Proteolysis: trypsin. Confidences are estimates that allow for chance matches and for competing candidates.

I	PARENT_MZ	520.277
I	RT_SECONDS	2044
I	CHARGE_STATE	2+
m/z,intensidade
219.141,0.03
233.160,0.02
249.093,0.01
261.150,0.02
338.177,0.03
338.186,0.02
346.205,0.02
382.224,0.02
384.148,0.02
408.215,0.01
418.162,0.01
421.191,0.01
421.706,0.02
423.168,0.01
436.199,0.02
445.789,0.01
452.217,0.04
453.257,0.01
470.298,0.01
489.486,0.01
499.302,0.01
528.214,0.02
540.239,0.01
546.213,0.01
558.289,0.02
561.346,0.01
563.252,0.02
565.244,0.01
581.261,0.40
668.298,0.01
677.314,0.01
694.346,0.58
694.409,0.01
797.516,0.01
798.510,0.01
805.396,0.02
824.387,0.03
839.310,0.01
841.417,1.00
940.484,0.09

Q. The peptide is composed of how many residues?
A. Peptide length = 8 residues.

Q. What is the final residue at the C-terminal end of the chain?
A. Arginine [R].

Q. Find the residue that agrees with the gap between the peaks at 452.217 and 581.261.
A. Delta = 129.044; match: glutamate (E) (residue mass 129.043).

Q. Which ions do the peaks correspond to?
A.
* 338.186 = y2 +YR
* 452.217 = y3 +N
* 581.261 = y4 +E
* 694.346 = y5 +I
* 841.417 = y6 +F
* 940.484 = y7 +V
* 346.205 = b3 +VVF
* 563.252 = y4-H2O
* 677.314 = y5-NH3
* 824.387 = y6-NH3

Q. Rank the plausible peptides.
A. VVFIENYR
Confidence: near certain
Other contenders: none in contention

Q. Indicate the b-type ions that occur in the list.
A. b3.

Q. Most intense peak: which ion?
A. m/z 841.417 = y6; the last 6 residues (FIENYR), charge 1+.

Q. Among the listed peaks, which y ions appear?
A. y2, y3, y4, y5, y6 and y7.